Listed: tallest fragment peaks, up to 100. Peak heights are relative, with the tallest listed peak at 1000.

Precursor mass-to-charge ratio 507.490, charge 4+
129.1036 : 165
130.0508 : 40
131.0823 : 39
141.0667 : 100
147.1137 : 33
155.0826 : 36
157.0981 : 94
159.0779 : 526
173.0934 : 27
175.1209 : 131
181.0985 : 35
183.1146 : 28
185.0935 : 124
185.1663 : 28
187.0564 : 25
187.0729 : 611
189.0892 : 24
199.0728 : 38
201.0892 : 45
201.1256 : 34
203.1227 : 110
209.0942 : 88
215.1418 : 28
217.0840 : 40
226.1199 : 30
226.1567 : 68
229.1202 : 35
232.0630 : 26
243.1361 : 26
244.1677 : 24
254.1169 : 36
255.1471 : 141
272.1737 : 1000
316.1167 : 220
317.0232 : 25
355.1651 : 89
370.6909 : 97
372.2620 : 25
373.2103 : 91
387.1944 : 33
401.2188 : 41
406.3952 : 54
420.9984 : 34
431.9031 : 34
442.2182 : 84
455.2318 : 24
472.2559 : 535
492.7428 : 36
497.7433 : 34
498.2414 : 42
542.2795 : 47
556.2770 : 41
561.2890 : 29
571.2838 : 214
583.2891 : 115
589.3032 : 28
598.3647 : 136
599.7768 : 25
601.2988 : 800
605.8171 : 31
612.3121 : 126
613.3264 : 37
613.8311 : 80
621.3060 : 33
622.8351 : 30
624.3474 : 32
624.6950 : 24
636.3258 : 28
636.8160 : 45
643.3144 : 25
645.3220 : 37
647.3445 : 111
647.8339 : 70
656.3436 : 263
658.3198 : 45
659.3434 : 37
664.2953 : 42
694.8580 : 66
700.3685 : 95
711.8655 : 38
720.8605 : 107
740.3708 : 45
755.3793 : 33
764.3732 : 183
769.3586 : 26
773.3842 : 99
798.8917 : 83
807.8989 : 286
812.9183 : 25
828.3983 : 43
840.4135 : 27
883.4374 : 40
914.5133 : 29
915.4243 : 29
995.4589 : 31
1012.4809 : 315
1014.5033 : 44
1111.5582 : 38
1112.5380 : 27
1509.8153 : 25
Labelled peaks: y1 = 175.1209, y2 = 272.1737, y3 = 401.2188, y4 = 472.2559, y5 = 601.2988, y6 = 700.3685, y10++ = 605.8171, y11++ = 656.3436, y12++ = 720.8605, y13++ = 764.3732, y14++ = 807.8989, y15+++ = 571.2838, b2 = 187.0729, b3 = 316.1167, b11++ = 599.7768, b12++ = 664.2953, y2-NH3 = 255.1471, y4-NH3 = 455.2318, y5-H2O = 583.2891, y11-H2O++ = 647.3445, y11-NH3++ = 647.8339, y12-H2O++ = 711.8655, y13-H2O++ = 755.3793, y14-H2O++ = 798.8917, a2 = 159.0779, internal PS-CO = 157.0981, internal AE-CO = 173.0934, internal PS = 185.0935, internal SE-CO = 189.0892, internal SE-H2O = 199.0728, internal AE = 201.0892, internal EV-CO = 201.1256, internal SE = 217.0840, internal PQ = 226.1199, internal EV = 229.1202, internal PQE = 355.1651, internal PSSETR = 658.3198
Top hit: DAEPSSETRPQEVEAEPR, probability 0.99
Modifications: none; Formula: C82H131N25O35; Calculated monoisotopic mass: 2025.9239 Da; Precursor neutral mass: 2025.931 Da

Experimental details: Derived from Homo sapiens. The peptides come from proteins digested with trypsin. The spectra were recorded with HCD fragmentation.